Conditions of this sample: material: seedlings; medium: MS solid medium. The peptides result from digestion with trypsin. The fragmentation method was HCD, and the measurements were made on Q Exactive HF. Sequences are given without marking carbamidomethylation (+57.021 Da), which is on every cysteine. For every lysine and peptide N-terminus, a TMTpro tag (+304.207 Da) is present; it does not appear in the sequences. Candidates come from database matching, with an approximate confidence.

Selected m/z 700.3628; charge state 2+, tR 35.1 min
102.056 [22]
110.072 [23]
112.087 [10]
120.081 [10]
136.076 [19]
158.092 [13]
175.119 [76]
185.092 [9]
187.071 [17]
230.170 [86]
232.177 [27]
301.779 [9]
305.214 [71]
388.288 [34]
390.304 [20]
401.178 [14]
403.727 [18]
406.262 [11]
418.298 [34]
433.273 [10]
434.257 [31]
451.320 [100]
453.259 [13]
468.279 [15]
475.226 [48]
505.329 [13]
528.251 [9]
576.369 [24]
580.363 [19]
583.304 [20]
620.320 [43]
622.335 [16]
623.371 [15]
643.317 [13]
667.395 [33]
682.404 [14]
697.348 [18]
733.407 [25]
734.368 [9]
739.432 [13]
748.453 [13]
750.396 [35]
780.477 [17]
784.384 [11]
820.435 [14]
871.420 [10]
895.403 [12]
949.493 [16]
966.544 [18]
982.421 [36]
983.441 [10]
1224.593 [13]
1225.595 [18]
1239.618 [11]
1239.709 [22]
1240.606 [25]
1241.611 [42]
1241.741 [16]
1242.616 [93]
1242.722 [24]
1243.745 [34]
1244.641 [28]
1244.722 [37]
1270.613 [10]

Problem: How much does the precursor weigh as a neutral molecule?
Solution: That works out to 1398.711 Da: (m/z − 1.00728) × 2.

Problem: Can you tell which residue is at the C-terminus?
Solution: That is arginine (R).

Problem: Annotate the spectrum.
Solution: 175.119 -> y1 | 475.226 -> y4 | 982.421 -> y9 | 418.298 -> b1 | 505.329 -> b2 | 576.369 -> b3 | 739.432 -> b4 | 1225.595 -> b9 | 158.092 -> y1-NH3 | 401.178 -> y3-NH3 | 390.304 -> a1 | 102.056 -> E immonium | 112.087 -> R-NH3 immonium | 136.076 -> Y immonium | 305.214 -> tag ion

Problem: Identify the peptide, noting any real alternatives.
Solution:
* ISAYGEGNER (near certain)

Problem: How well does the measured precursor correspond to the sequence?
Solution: We calculate m/z 700.3605, so the error is +3.3 ppm.

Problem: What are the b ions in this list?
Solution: b1, b2, b3, b4 and b9.

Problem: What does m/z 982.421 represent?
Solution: m/z 982.421 represents y9, namely the last 9 residues (SAYGEGNER), charge 1+.

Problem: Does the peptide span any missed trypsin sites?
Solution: Missed cleavages: none.